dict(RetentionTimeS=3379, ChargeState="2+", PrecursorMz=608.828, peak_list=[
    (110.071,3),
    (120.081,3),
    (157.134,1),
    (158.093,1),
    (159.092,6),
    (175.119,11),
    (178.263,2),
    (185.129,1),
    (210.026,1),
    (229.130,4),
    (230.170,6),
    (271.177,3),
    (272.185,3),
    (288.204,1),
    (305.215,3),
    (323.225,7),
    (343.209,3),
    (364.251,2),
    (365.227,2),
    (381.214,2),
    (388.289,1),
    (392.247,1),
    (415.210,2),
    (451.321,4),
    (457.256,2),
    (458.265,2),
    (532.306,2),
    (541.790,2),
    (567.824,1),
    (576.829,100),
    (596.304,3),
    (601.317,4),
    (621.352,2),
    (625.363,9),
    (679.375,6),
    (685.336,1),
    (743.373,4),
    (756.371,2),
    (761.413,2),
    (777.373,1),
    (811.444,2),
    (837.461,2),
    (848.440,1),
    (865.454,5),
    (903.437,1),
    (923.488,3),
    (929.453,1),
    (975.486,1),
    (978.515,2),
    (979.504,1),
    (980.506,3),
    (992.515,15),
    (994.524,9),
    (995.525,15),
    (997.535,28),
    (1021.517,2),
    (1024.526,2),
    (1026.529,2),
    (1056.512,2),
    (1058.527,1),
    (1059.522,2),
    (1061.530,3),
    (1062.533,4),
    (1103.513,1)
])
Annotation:
| m/z | ion |
|---|---|
| 120.081 | imm. F |
| 158.093 | y(1)-NH3 |
| 159.092 | imm. W |
| 175.119 | y(1) |
| 271.177 | y(2)-NH3 |
| 288.204 | y(2) |
| 305.215 | cleaved tag |
| 364.251 | a(1) |
| 392.247 | b(1) |
| 457.256 | y(3)-NH3 |
| 532.306 | b(3)-CH4SO |
| 576.829 | p-CH4SO^2 |
| 596.304 | b(3) |
| 621.352 | y(4) |
| 679.375 | b(4)-CH4SO |
| 743.373 | b(4) |
| 761.413 | y(6)-CH4SO |
| 865.454 | b(5)-CH4SO |
| 929.453 | b(5) |
| 1024.526 | b(6)-H2O |
Rank 1: (tmtpro)-SGM(ox)FWLR
Match confidence: very likely, 90%
Alternatives: none
Matched intensity: 49%; Bond coverage: 5 of 6; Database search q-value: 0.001; Precursor neutral mass: 1215.641 Da; Residues the ladder does not order: G2-M3

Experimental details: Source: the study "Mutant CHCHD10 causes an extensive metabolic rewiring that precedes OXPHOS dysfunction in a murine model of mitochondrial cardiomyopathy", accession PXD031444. Organism of origin: Mus musculus. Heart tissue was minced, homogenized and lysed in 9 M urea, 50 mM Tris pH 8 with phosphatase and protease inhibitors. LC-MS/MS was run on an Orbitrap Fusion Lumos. The sample: material: heart. Proteolysis was carried out with trypsin. Which instrument and fragmentation? Orbitrap Fusion Lumos and HCD.